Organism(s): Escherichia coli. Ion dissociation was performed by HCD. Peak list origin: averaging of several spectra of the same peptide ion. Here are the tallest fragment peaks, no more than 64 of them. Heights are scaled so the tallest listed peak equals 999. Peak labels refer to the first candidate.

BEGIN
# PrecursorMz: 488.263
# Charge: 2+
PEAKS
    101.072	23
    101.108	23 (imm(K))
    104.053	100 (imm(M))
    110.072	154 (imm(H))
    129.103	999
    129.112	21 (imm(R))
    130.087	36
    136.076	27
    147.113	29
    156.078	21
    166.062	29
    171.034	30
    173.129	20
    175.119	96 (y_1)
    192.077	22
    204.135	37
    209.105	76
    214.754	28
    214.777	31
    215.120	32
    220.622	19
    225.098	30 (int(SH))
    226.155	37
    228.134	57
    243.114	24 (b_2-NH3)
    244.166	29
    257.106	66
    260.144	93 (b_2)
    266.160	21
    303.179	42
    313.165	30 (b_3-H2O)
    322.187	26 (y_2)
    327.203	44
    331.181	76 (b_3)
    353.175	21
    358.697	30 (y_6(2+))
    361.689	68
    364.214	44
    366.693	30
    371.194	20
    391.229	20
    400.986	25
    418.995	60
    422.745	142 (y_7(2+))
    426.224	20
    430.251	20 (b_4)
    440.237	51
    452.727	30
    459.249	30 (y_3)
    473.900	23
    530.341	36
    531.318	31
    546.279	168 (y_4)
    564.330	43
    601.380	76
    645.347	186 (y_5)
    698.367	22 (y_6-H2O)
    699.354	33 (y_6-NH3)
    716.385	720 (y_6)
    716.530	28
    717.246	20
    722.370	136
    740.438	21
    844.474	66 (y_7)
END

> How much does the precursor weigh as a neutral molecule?
The neutral mass is 974.511 Da, from (m/z − 1.00728) × 2.

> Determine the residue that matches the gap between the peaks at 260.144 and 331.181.
For a gap of 71.037, the match is alanine (A), with residue mass 71.037.

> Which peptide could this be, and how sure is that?
* MKAVSHFR	99%

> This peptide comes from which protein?
Glycine--tRNA ligase beta subunit (glyS, P00961), residues 564 to 571.

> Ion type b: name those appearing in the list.
b2, b3 and b4.